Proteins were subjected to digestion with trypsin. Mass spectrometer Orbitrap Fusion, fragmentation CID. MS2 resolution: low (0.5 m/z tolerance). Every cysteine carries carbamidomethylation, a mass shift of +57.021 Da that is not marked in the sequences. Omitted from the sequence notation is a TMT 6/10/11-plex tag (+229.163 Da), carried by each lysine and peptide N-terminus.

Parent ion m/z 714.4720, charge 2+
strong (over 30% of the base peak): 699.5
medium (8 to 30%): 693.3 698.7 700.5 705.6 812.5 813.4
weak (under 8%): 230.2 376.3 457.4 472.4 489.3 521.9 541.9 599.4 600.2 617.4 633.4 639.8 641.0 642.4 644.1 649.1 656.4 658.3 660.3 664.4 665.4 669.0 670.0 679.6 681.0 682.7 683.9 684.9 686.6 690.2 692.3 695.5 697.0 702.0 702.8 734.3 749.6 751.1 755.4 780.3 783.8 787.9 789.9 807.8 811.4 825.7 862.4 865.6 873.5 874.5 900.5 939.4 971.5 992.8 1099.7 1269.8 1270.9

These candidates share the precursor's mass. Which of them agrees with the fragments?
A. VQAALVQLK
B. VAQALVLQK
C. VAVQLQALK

The answer is A. The b and y ion matches total 10 for A, 6 for B and 4 for C.

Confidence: firm, 99%
Ions assigned:
- 699.5: y4-NH3
- 705.6: precursor-H2O²⁺
- 812.5: y5-NH3
- 700.5: y4-NH3+i
- 1099.7: y8
- 617.4: y3
- 376.3: y1
- 457.4: b2
- 489.3: y2
- 695.5: b5-NH3
- 472.4: y2-NH3